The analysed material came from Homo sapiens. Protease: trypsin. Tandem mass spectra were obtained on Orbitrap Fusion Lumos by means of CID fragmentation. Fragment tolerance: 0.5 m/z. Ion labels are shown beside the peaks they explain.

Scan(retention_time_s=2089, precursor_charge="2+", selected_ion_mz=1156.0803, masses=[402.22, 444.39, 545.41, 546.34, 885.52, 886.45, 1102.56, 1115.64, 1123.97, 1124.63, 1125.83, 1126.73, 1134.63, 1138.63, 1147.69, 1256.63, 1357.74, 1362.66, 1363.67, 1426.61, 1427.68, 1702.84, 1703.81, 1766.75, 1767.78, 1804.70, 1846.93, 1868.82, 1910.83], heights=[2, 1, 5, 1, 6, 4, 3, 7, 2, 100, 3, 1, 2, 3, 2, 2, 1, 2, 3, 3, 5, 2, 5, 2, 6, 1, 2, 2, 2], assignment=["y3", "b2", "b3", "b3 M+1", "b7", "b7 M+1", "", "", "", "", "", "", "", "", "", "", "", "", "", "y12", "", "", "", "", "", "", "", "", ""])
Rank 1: (+229.16)-TLTPAGDLQETFSGM(+15.99)DQVR (probable)
Calculated mass: 2310.1365 Da; Mass error: +4.1 ppm; Explained intensity: 12%; Bonds covered: 4 of 18; Protein match: Presequence protease, mitochondrial (PITRM1, Q5JRX3); Location: 729-747; Observed mass: 2310.146 Da; Residues whose order the peaks leave open: T1-L2, P4-D7, L8-D16, Q17-R19